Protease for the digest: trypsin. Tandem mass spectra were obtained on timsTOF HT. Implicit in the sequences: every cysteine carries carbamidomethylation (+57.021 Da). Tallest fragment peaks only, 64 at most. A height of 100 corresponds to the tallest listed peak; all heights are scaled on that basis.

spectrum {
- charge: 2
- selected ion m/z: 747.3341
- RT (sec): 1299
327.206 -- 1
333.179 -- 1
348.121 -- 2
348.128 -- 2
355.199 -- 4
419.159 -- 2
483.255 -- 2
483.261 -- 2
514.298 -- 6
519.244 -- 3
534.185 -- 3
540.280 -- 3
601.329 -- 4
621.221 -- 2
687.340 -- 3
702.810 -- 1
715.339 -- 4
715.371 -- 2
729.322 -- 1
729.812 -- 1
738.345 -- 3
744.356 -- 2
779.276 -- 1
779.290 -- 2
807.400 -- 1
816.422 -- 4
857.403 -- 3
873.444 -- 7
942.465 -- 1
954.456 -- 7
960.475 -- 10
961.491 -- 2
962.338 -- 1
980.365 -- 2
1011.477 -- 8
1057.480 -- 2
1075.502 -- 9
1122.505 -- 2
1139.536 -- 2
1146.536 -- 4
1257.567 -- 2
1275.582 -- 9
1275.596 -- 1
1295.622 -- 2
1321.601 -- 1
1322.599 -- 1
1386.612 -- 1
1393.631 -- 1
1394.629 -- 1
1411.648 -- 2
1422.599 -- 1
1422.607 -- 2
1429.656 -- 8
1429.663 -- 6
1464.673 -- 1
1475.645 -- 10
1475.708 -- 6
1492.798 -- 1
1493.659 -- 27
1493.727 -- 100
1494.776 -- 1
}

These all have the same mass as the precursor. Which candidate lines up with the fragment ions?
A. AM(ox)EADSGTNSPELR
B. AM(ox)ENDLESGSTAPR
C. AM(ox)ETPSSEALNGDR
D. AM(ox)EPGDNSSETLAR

A = AM(ox)EADSGTNSPELR.

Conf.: very high, 99%
Identified fragments: 348.121 = b3+; 419.159 = b4+; 514.298 = y4+; 534.185 = b5+; 601.329 = y5+; 621.221 = b6+; 702.810 = y13-H2O++; 715.371 = y6+; 779.290 = b8+; 816.422 = y7+; 873.444 = y8+; 942.465 = y9-H2O+; 960.475 = y9+; 980.365 = b10+; 1057.480 = y10-H2O+; 1075.502 = y10+; 1146.536 = y11+; 1257.567 = y12-H2O+; 1275.582 = y12+; 1422.607 = y13+; 1493.659 = p+